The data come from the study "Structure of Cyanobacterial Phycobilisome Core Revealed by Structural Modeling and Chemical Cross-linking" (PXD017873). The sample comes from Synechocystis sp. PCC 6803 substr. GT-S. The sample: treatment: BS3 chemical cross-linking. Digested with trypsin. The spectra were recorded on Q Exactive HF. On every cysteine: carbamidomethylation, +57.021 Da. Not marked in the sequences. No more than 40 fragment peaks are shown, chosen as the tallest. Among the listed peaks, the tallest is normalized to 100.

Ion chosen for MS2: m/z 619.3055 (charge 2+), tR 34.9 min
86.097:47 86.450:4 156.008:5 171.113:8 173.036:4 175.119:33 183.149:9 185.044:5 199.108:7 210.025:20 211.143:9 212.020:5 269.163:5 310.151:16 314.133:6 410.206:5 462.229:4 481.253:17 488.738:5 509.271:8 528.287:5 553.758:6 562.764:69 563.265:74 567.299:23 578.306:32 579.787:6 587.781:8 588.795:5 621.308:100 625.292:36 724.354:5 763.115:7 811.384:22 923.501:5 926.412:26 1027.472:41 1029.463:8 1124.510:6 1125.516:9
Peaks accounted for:
| m/z | ion |
|---|---|
| 175.12 | y1 +R |
| 462.23 | y4 +TAD |
| 625.29 | y5 +Y |
| 724.35 | y6 +V |
| 811.38 | y7 +S |
| 926.41 | y8 +D |
| 1027.47 | y9 +T |
| 1124.51 | y10 +P |
| 562.76 | y10^2+ |
| 211.14 | b2 +IP |
| 553.76 | y10-H2O^2+ |
| 183.15 | a2 |
| 171.11 | internal PT-CO |
| 199.11 | internal PT |
| 314.13 | internal PTD |
| 86.10 | Imm-L/I |
| 563.27 | y10^2+ iso1 |
Peptide: IPTDSVYTADR
Probability correct: 99%
Calculated mass: 1236.5986 Da | Precursor mass error: -1.8 ppm | Protein match: Slr1028 protein (slr1028, P73139) | Location: 3488-3498